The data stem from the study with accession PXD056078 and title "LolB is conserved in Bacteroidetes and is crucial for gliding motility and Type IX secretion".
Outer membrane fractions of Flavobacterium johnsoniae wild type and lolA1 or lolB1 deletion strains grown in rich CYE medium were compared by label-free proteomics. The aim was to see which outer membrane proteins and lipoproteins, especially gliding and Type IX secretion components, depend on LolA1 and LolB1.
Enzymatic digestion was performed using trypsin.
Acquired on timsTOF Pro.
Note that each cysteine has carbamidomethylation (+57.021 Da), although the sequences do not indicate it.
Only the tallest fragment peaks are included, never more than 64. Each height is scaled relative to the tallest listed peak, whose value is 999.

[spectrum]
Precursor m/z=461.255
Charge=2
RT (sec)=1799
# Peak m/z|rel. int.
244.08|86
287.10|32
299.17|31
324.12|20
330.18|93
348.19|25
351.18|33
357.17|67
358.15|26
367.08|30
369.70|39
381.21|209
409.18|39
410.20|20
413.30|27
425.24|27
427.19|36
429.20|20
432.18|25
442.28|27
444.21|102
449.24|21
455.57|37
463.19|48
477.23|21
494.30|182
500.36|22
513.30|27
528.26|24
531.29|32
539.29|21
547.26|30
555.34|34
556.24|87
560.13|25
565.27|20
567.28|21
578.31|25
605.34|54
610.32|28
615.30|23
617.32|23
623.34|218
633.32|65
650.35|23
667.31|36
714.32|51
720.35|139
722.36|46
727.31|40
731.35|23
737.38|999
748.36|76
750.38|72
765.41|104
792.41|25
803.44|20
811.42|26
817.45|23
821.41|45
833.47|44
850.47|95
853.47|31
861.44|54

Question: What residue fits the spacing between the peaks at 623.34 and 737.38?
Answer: A gap of 114.04 fits asparagine (N), residue mass 114.04.

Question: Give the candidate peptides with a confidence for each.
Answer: ALNEISFK
Conf.: secure

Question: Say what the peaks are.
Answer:
| m/z | ion |
|---|---|
| 299.17 | b3 |
| 348.19 | internal-ISF |
| 381.21 | y3 |
| 410.20 | b4-H2O |
| 444.21 | internal-NEIS |
| 477.23 | internal-EISF |
| 494.30 | y4 |
| 605.34 | y5-H2O |
| 610.32 | b6-H2O |
| 623.34 | y5 |
| 720.35 | y6-NH3 |
| 737.38 | y6 |
| 850.47 | y7 |

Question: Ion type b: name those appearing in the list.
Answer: b3.

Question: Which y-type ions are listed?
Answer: y3, y4, y5, y6 and y7.